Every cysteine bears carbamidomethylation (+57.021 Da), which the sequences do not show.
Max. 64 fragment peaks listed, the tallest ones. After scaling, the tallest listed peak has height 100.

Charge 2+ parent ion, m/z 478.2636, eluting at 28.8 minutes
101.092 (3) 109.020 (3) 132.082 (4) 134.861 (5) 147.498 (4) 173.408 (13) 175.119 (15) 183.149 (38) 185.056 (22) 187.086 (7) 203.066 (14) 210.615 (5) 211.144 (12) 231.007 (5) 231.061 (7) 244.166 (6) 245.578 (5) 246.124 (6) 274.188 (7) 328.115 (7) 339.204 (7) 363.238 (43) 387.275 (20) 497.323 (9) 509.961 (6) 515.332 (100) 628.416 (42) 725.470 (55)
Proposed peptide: DDPIQIVR (99%)
Calculated monoisotopic mass: 954.5134 Da
Explained intensity: 80%
Peptide ends: one end was not made by the enzyme
Annotation: y1 175.119; PI-CO internal 183.149; a2 203.066; PI internal 211.144; b2 231.061; y2 274.188; b3 328.115; PIQ internal 339.204; y6^2 363.238; y3 387.275; y4-H2O 497.323; y4 515.332; y5 628.416; y6 725.470

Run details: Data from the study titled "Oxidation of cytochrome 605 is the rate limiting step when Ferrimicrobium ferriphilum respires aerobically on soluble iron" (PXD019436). The sample derives from Ferrimicrobium acidiphilum DSM 19497. Recorded for this sample: strain: DSM 19497; material: cells. Peptides were generated by digestion with trypsin. Spectra from Orbitrap Fusion, fragmentation method HCD.